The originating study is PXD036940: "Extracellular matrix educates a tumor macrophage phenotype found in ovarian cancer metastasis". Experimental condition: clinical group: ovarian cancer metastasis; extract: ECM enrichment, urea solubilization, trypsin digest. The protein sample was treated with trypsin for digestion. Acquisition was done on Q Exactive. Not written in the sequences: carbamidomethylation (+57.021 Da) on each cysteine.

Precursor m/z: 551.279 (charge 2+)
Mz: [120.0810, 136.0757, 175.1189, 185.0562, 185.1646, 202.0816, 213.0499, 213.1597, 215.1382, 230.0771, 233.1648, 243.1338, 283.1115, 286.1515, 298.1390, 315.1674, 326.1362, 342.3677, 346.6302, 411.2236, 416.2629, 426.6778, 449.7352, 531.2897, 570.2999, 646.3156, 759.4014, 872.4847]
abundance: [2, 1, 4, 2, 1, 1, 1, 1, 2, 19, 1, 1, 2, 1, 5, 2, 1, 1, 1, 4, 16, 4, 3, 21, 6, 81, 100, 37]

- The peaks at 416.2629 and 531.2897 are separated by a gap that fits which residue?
  Between the peaks lies a gap of 115.0268, matching aspartate (D), for which the residue mass is 115.0269.

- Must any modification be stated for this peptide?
  No.

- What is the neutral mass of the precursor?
  1100.543 Da, i.e. (m/z − 1.00728) × 2.

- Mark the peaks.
  y6 759.4014 | y5 646.3156 | y7 872.4847 | y4 531.2897 | b2 230.0771 | y3 416.2629 | y1 175.1189 | a3 315.1674 | a2 202.0816 | y2-NH3 286.1515 | b3-NH3 326.1362 | b2-NH3 213.0499

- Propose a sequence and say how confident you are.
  {"DNLLDDLQR": "99%"}

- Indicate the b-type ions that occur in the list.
  b2.

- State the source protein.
  Desmin (DES, P17661), residues 181 to 189.

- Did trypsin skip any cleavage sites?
  There are none.